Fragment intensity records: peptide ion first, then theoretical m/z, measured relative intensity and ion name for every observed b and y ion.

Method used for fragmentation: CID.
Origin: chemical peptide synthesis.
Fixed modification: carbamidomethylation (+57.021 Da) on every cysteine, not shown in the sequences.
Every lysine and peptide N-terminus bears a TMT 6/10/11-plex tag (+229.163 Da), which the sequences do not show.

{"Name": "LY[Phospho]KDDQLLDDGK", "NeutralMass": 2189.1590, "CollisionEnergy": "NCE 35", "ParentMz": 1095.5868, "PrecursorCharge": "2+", "data": [[343.254, 2, "b1"], [376.276, 5, "y1"], [433.297, 100, "y2"], [548.324, 46, "y3"], [586.284, 3, "b2"], [663.351, 12, "y4"], [707.873, 2, "b7^2+"], [764.415, 2, "b8^2+"], [776.435, 10, "y5"], [821.928, 5, "b9^2+"], [879.442, 12, "b10^2+"], [889.519, 9, "y6"], [907.953, 2, "b11^2+"], [924.463, 4, "y11^2+"], [943.542, 6, "b3"], [1017.578, 60, "y7"], [1058.569, 62, "b4"], [1132.605, 47, "y8"], [1173.596, 83, "b5"], [1247.632, 5, "y9"], [1301.654, 8, "b6"], [1414.738, 8, "b7"], [1527.822, 13, "b8"], [1604.890, 3, "y10"], [1642.849, 47, "b9"], [1757.876, 72, "b10"], [1814.898, 2, "b11"], [1847.919, 2, "y11"]]}

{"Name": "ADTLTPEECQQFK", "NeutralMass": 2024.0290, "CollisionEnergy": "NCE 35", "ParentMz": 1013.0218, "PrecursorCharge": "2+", "data": [[301.207, 4, "b1"], [376.276, 11, "y1"], [416.234, 41, "b2"], [517.282, 15, "b3"], [523.344, 10, "y2"], [534.771, 1, "y6^2+"], [599.292, 1, "y7^2+"], [630.366, 29, "b4"], [647.819, 5, "y8^2+"], [651.403, 8, "y3"], [731.414, 44, "b5"], [779.461, 6, "y4"], [805.408, 2, "y11^2+"], [862.922, 2, "y12^2+"], [939.492, 14, "y5"], [957.509, 11, "b7"], [1068.535, 10, "y6"], [1086.552, 12, "b8"], [1197.577, 4, "y7"], [1246.582, 4, "b9"], [1294.630, 100, "y8"], [1374.641, 4, "b10"], [1395.678, 30, "y9"], [1502.699, 5, "b11"], [1508.762, 9, "y10"], [1609.809, 21, "y11"], [1649.768, 8, "b12"], [1724.836, 5, "y12"]]}

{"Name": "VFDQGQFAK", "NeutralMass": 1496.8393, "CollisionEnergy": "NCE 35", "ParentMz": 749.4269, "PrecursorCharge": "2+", "data": [[329.239, 19, "b1"], [376.276, 35, "y1"], [447.313, 17, "y2"], [476.307, 10, "b2"], [585.311, 2, "y8^2+"], [591.334, 100, "b3"], [594.381, 19, "y3"], [719.393, 77, "b4"], [722.440, 66, "y4"], [776.414, 5, "b5"], [779.461, 14, "y5"], [904.473, 7, "b6"], [907.520, 48, "y6"], [1022.547, 7, "y7"], [1051.541, 6, "b7"], [1122.578, 4, "b8"], [1169.615, 9, "y8"]]}

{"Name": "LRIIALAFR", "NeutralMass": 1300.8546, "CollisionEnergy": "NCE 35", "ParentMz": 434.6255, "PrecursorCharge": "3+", "data": [[175.119, 24, "y1"], [250.181, 36, "b2^2+"], [253.658, 3, "y4^2+"], [306.723, 5, "b3^2+"], [322.187, 8, "y2"], [343.254, 8, "b1"], [345.719, 3, "y6^2+"], [363.265, 11, "b4^2+"], [393.224, 35, "y3"], [398.784, 25, "b5^2+"], [402.261, 6, "y7^2+"], [455.326, 27, "b6^2+"], [480.311, 3, "y8^2+"], [490.845, 100, "b7^2+"], [499.355, 8, "b2"], [506.309, 28, "y4"], [564.379, 59, "b8^2+"], [577.346, 39, "y5"], [612.439, 2, "b3"], [690.430, 12, "y6"], [796.561, 2, "b5"], [803.514, 8, "y7"], [909.645, 2, "b6"], [980.682, 9, "b7"]]}

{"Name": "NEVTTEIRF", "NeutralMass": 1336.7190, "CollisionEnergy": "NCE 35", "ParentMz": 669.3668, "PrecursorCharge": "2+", "data": [[322.187, 2, "y2"], [344.213, 7, "b1"], [435.271, 84, "y3"], [473.256, 28, "b2"], [564.314, 4, "y4"], [572.324, 25, "b3"], [586.827, 51, "b8^2+"], [673.372, 6, "b4"], [766.409, 11, "y6"], [774.419, 11, "b5"], [865.478, 21, "y7"], [903.462, 100, "b6"], [994.520, 9, "y8"], [1016.546, 13, "b7"]]}

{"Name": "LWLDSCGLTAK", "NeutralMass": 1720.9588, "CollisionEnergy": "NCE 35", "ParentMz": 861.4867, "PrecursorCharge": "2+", "data": [[343.254, 21, "b1"], [376.276, 20, "y1"], [447.313, 12, "y2"], [529.334, 23, "b2"], [548.361, 22, "y3"], [642.418, 22, "b3"], [661.445, 6, "y4"], [690.363, 2, "y10^2+"], [718.466, 15, "y5"], [757.445, 100, "b4"], [844.477, 11, "b5"], [878.497, 8, "y6"], [965.529, 92, "y7"], [1004.507, 8, "b6"], [1061.529, 7, "b7"], [1080.556, 31, "y8"], [1174.613, 15, "b8"], [1193.640, 24, "y9"], [1275.661, 8, "b9"], [1346.698, 9, "b10"], [1379.719, 36, "y10"]]}

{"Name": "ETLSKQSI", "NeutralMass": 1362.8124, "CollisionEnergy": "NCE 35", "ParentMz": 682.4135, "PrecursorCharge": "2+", "data": [[359.213, 33, "b1"], [460.260, 23, "b2"], [509.321, 40, "b5^2+"], [573.345, 100, "b3"], [616.866, 61, "b7^2+"], [660.377, 38, "b4"], [704.450, 15, "y4"], [791.482, 44, "y5"], [904.567, 25, "y6"], [1005.614, 52, "y7"], [1017.634, 4, "b5"], [1145.693, 1, "b6"]]}

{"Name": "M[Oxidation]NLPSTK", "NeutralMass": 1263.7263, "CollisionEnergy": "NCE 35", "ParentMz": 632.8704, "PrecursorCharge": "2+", "data": [[331.208, 2, "y4^2+"], [376.276, 28, "y1"], [377.206, 17, "b1"], [387.750, 4, "y5^2+"], [477.323, 9, "y2"], [491.249, 8, "b2"], [564.355, 23, "y3"], [604.333, 64, "b3"], [661.408, 100, "y4"], [701.385, 22, "b4"], [774.492, 13, "y5"], [888.535, 21, "y6"], [889.465, 16, "b6"]]}

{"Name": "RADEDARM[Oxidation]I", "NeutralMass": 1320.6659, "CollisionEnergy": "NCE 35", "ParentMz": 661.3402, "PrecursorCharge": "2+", "data": [[386.271, 3, "b1"], [457.308, 1, "b2"], [506.276, 62, "y4"], [522.275, 12, "b7^2+"], [572.335, 36, "b3"], [595.793, 13, "b8^2+"], [621.302, 13, "y5"], [701.378, 7, "b4"], [750.345, 13, "y6"], [816.405, 100, "b5"], [887.442, 1, "b6"], [936.409, 2, "y8"]]}

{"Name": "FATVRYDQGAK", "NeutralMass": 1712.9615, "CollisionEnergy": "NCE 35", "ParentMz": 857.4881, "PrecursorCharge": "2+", "data": [[376.276, 12, "y1"], [377.239, 5, "b1"], [447.313, 4, "y2"], [448.276, 6, "b2"], [504.334, 6, "y3"], [541.795, 6, "b7^2+"], [549.323, 6, "b3"], [632.393, 59, "y4"], [633.854, 13, "y9^2+"], [648.392, 5, "b4"], [669.854, 4, "b10^2+"], [747.420, 6, "y5"], [804.493, 9, "b5"], [910.483, 10, "y6"], [967.556, 2, "b6"], [1066.584, 8, "y7"], [1082.583, 100, "b7"], [1165.653, 3, "y8"], [1210.642, 4, "b8"], [1266.700, 3, "y9"], [1267.663, 4, "b9"], [1337.737, 7, "y10"], [1338.700, 12, "b10"]]}

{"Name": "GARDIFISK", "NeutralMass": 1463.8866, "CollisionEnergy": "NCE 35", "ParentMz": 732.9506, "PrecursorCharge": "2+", "data": [[287.192, 4, "b1"], [315.182, 1, "b4^2+"], [358.229, 6, "b2"], [376.276, 29, "y1"], [445.258, 7, "b6^2+"], [463.308, 49, "y2"], [501.800, 4, "b7^2+"], [514.330, 24, "b3"], [545.316, 4, "b8^2+"], [554.340, 14, "y7^2+"], [576.392, 20, "y3"], [589.858, 5, "y8^2+"], [629.357, 75, "b4"], [723.460, 18, "y4"], [742.441, 5, "b5"], [836.544, 100, "y5"], [889.509, 12, "b6"], [951.571, 42, "y6"], [1002.593, 26, "b7"], [1089.625, 15, "b8"], [1107.672, 30, "y7"]]}

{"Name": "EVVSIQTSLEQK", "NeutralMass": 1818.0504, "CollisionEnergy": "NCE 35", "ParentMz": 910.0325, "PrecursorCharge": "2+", "data": [[359.213, 62, "b1"], [376.276, 24, "y1"], [458.281, 83, "b2"], [504.334, 44, "y2"], [557.350, 76, "b3"], [633.377, 35, "y3"], [644.382, 71, "b4"], [730.930, 3, "y11^2+"], [746.461, 27, "y4"], [757.466, 39, "b5"], [833.493, 55, "y5"], [885.524, 50, "b6"], [934.541, 66, "y6"], [986.572, 24, "b7"], [1062.599, 77, "y7"], [1073.604, 12, "b8"], [1175.683, 40, "y8"], [1186.688, 8, "b9"], [1262.715, 100, "y9"], [1315.731, 32, "b10"], [1361.784, 50, "y10"], [1443.789, 15, "b11"], [1460.852, 27, "y11"]]}